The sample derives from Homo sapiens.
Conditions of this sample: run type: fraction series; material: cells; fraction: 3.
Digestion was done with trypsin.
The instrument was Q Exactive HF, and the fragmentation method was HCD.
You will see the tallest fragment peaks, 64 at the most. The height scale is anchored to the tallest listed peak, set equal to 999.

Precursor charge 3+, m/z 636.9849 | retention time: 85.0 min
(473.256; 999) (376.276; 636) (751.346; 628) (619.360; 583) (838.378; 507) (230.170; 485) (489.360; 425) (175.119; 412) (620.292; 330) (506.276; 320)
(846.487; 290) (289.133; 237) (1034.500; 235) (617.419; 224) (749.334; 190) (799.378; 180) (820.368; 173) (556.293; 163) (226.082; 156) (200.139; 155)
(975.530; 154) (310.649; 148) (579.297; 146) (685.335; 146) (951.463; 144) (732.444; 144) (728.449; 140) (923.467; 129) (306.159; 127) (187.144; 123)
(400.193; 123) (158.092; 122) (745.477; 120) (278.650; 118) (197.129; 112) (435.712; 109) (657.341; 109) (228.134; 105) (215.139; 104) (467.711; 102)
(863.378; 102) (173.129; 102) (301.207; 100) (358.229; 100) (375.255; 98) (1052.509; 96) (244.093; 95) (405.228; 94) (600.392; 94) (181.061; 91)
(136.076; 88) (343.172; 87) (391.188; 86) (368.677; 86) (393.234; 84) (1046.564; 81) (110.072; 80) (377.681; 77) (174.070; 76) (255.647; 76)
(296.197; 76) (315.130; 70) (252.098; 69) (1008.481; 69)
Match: (+229.16)-AGDM(+15.99)ENAENILTVMR
How sure: almost certain
Molecular formula: C75[13C]4H134N21[15N]O28S2
Calculated monoisotopic mass: 1907.9284 Da
Share of listed intensity explained: 46%
Bonds covered: 14 of 14
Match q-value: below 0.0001
Taxon: Homo sapiens
Stretches of unproven order: none
Annotation:
(473.256; 999)(b3) (376.276; 636)(n/a) (751.346; 628)(n/a) (619.360; 583)(y5) (838.378; 507)(n/a) (230.170; 485)(whole tag) (489.360; 425)(n/a) (175.119; 412)(y1) (620.292; 330)(b4) (506.276; 320)(y4)
(846.487; 290)(y7) (289.133; 237)(y2-NH3) (1034.500; 235)(n/a) (617.419; 224)(n/a) (749.334; 190)(b5) (799.378; 180)(b6-CH4SO) (820.368; 173)(n/a) (556.293; 163)(b4-CH4SO) (226.082; 156)(n/a) (200.139; 155)(n/a)
(975.530; 154)(y8) (310.649; 148)(n/a) (579.297; 146)(n/a) (685.335; 146)(b5-CH4SO) (951.463; 144)(n/a) (732.444; 144)(y6) (728.449; 140)(n/a) (923.467; 129)(n/a) (306.159; 127)(y2) (187.144; 123)(n/a)
(400.193; 123)(n/a) (158.092; 122)(y1-NH3) (745.477; 120)(n/a) (278.650; 118)(n/a) (197.129; 112)(n/a) (435.712; 109)(n/a) (657.341; 109)(n/a) (228.134; 105)(n/a) (215.139; 104)(n/a) (467.711; 102)(n/a)
(863.378; 102)(b6) (173.129; 102)(n/a) (301.207; 100)(b1) (358.229; 100)(b2) (375.255; 98)(n/a) (1052.509; 96)(n/a) (244.093; 95)(n/a) (405.228; 94)(y3) (600.392; 94)(n/a) (181.061; 91)(n/a)
(136.076; 88)(n/a) (343.172; 87)(n/a) (391.188; 86)(n/a) (368.677; 86)(n/a) (393.234; 84)(n/a) (1046.564; 81)(y9) (110.072; 80)(n/a) (377.681; 77)(n/a) (174.070; 76)(n/a) (255.647; 76)(n/a)
(296.197; 76)(n/a) (315.130; 70)(int(ENA)) (252.098; 69)(n/a) (1008.481; 69)(n/a)